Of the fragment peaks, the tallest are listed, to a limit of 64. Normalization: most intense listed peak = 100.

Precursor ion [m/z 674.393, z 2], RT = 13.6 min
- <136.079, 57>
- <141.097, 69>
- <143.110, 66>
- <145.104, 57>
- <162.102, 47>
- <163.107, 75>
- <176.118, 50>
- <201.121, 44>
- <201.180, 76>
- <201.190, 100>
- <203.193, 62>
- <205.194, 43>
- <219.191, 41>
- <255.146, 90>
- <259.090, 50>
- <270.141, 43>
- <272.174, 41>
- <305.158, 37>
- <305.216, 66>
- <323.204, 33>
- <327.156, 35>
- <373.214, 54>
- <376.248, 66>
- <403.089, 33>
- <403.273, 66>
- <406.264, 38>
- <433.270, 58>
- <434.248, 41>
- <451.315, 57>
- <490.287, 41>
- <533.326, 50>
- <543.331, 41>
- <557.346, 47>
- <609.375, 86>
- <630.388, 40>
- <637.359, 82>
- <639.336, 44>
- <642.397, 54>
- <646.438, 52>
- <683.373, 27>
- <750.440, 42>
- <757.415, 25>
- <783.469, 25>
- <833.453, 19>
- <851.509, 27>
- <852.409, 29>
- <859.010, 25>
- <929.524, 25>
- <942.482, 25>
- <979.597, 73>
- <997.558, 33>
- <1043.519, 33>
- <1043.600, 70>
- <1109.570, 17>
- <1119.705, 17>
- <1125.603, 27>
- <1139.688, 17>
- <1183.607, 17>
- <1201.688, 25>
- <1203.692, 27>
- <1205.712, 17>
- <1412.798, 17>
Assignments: y1 = 451.315, b1 = 376.248, b2 = 433.270, b3 = 490.287, b4 = 637.359, b5 = 750.440, prec-CH4SO(2+) = 642.397
Candidates, best first:
  [+304.2054]-AGGFLM[+15.9949]K[+304.2054] (strong)
Modified residues: an iTRAQ 8-plex tag on the N-terminus, oxidation on M6 and an iTRAQ 8-plex tag on K7
Formula: C47[13C]14H102N14[15N]2O15S
Calculated monoisotopic mass: 1346.7842 Da
Intensity explained: 14%
Bond coverage: 6 of 6
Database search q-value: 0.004
Order not fixed by the main ion series: none

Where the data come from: The sample originates from Rattus norvegicus. Sample details: strain: Sprague-Dawley; material: whole brain tissue; time: 24 h after surgery; mixed groups: cecal ligation and puncture sepsis and sham surgery. Digestion protease: trypsin. Analysis was carried out on TripleTOF 5600.